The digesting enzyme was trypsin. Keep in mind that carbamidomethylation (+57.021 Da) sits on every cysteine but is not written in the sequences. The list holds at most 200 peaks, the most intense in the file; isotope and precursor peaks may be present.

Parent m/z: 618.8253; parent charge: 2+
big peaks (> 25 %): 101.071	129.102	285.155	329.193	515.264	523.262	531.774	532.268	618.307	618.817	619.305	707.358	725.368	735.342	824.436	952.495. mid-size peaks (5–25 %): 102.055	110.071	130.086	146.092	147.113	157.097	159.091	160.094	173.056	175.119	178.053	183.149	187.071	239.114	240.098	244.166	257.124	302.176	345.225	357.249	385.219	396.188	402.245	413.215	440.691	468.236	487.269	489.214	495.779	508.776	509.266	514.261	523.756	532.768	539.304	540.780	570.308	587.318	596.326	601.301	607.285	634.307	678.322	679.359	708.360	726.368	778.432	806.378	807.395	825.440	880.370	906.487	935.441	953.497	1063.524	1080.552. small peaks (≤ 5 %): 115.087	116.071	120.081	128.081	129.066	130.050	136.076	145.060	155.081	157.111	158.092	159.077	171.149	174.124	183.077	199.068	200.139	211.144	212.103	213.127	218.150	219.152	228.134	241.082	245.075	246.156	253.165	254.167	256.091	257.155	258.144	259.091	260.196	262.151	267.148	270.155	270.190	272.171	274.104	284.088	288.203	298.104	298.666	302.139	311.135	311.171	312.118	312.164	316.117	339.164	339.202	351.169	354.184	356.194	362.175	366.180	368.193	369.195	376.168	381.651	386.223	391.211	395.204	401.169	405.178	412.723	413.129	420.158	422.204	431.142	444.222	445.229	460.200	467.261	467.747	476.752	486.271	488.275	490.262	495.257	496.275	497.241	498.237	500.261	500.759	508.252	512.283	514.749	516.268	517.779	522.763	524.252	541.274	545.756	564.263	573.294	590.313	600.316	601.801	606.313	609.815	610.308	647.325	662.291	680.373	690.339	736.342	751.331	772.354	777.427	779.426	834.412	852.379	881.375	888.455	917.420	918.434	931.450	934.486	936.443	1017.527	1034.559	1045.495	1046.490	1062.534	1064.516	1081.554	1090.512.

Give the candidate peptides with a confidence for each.
GVQQVT(fo)GHGGLR
Probability: 90%
Next best: none

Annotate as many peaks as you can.
  175.119 y1
  288.203 y2
  345.225 y3
  402.245 y4
  539.304 y5
  596.326 y6
  298.666 y6++
  725.368 y7
  824.436 y8
  412.723 y8++
  952.495 y9
  476.752 y9++
  1080.552 y10
  540.780 y10++
  590.313 y11++
  157.097 b2
  285.155 b3
  413.215 b4
  512.283 b5
  1062.534 b11
  531.774 b11++
  158.092 y1-NH3
  385.219 y4-NH3
  707.358 y7-H2O
  354.184 y7-H2O++
  934.486 y9-H2O
  467.747 y9-H2O++
  468.236 y9-NH3++
  1063.524 y10-NH3
  532.268 y10-NH3++
  267.148 b3-H2O
  395.204 b4-H2O
  396.188 b4-NH3
  495.257 b5-NH3
  522.763 b11-H2O++
  523.262 b11-NH3++
  129.102 a2
  609.815 precursor-H2O++
  610.308 precursor-NH3++
  159.077 T(fo)G-CO internal
  187.071 T(fo)G internal
  200.139 VQ-CO internal
  228.134 VQ internal
  257.124 QQ internal
  356.194 VQQ internal
  101.071 immonium Q
  110.071 immonium H
  532.768 y10-NH3++ isotope
  708.360 y7-H2O isotope
  726.368 y7 isotope
  825.440 y8 isotope
  953.497 y9 isotope
  1081.554 y10 isotope

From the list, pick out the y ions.
y1, y2, y3, y4, y5, y6, y7, y8, y9, y10 and y11.

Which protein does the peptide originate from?
NADH dehydrogenase [ubiquinone] 1 alpha subcomplex subunit 12 (Ndufa12, Q7TMF3), residues 10 to 21.

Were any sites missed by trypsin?
There are none.